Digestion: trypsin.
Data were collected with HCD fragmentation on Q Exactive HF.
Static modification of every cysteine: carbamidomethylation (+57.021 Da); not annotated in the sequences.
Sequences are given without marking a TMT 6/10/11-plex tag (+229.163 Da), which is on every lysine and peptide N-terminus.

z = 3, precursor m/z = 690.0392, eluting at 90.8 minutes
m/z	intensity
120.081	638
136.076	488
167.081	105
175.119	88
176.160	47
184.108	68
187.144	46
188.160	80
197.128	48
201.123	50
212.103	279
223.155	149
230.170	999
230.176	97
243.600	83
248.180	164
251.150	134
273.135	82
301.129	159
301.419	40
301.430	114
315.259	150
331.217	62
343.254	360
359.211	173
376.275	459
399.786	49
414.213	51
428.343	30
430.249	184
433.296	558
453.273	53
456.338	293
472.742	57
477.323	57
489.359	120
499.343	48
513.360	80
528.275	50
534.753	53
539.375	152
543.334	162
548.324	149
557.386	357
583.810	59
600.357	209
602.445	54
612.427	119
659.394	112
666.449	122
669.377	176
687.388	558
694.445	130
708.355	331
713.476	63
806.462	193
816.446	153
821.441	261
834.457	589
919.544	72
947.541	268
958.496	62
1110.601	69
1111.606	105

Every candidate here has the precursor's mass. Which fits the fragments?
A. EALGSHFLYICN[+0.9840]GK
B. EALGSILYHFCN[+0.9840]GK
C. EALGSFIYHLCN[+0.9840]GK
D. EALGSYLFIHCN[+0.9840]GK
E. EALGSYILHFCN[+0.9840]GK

Option C, EALGSFIYHLCN[+0.9840]GK.

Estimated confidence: 99%
Fragment annotation:
immonium F	120.081
immonium Y	136.076
int(HL-CO)	223.155
whole tag	230.170
int(HL)	251.150
int(YH-CO)	273.135
int(YH)	301.129
a_1	331.217
b_1	359.211
y_1	376.275
int(IYH)	414.213
b_2	430.249
y_2	433.296
b_3	543.334
y_3	548.324
b_4	600.357
a_5	659.394
b_5-H2O	669.377
b_5	687.388
y_4	708.355
a_6	806.462
b_6-H2O	816.446
y_5	821.441
b_6	834.457
a_7	919.544
b_7	947.541
y_6	958.496
b_8	1110.601